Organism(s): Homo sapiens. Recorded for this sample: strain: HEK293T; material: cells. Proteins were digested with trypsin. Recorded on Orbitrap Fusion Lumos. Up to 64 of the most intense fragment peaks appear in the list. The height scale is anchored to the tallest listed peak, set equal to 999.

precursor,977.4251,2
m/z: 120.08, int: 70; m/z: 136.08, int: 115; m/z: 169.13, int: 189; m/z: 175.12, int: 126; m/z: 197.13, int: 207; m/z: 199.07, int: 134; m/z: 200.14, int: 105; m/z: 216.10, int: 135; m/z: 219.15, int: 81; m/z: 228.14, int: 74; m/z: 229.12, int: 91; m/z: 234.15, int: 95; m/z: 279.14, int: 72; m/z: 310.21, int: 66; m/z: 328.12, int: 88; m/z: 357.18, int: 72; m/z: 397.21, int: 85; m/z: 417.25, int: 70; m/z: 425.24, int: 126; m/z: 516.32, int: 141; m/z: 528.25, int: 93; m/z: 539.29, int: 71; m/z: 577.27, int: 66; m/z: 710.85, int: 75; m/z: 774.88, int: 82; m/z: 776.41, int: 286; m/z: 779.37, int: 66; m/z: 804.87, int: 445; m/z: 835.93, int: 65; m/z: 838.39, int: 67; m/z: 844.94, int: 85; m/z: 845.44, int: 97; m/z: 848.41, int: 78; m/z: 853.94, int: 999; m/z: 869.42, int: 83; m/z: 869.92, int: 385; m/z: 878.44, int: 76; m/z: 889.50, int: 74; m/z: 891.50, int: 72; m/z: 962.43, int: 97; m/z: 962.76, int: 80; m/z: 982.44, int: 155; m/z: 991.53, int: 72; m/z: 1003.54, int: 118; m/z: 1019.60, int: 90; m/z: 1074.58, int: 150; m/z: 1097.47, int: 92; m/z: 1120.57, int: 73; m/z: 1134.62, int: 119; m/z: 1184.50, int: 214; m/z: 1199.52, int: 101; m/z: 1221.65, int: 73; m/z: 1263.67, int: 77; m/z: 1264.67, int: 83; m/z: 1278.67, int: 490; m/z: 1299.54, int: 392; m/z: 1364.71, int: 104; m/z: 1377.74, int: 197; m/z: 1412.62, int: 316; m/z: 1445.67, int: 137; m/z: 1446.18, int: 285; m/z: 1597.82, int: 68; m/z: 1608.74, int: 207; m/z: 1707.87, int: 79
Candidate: N[Deamidated]TEPVLDSDGSYFMYSK - 90%
PTMs: deamidation on N1; Calculated mass: 1952.8350 Da; Precursor error: +0.3 ppm; Intensity explained: 30%; Bond coverage: 10 of 16; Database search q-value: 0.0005; Measured neutral mass: 1952.836 Da; Residues whose order the peaks leave open: N1-E3, P4-V5, G10-S11, Y12-F13, S16-K17
Annotation: 234.15 [y2], 397.21 [y3], 528.25 [y4], 838.39 [y6], 982.44 [y8], 1097.47 [y9], 1184.50 [y10], 1299.54 [y11], 1412.62 [y12], 1608.74 [y14], 804.87 [y14²⁺], 199.07 [b2-H2O], 328.12 [b3-H2O], 310.21 [int(PVL)], 425.24 [int(PVLD)], 120.08 [imm. F], 136.08 [imm. Y]